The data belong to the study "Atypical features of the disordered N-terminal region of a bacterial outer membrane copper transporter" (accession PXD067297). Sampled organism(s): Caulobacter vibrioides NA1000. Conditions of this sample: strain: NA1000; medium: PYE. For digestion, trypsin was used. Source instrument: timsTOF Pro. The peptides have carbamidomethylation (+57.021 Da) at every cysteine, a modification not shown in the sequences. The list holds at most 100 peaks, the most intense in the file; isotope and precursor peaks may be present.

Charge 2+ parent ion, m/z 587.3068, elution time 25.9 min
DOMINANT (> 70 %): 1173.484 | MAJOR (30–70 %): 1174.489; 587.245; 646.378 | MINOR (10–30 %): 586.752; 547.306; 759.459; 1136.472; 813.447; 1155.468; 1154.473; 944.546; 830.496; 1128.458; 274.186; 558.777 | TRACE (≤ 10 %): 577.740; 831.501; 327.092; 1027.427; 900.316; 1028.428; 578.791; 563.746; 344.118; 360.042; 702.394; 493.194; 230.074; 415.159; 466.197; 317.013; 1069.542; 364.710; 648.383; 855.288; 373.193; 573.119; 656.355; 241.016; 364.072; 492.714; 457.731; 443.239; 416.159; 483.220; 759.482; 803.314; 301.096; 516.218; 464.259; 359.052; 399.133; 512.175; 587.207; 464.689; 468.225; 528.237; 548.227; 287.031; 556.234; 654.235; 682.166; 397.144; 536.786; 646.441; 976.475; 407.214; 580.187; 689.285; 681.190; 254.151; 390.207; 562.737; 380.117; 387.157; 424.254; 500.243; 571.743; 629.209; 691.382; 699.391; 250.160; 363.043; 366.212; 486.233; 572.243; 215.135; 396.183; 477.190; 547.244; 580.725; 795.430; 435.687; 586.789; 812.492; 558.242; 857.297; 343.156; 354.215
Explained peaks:
547.31,y5
646.38,y6 +V
759.46,y7 +I
830.50,y8 +A
944.55,y9 +N
230.07,b2 +ND
344.12,b3 +N
415.16,b4 +A
528.24,b5 +I
812.49,y8-H2O
464.26,y9-NH3²⁺
327.09,b3-NH3
397.14,b4-H2O
500.24,a5
578.79,prec-NH3²⁺
416.16,b4 isotope
831.50,y8 isotope
Proposed peptide: NDNAIVGTIEK [confident]
Mods: none | Theoretical neutral mass: 1172.6037 Da | Precursor error: -4.0 ppm | Bonds covered: 5 of 10 | From protein: Phosphate-binding protein (CCNA_01583, A0A0H3C9T4) | Order not shown by the fragments: N1-D2, G7-K11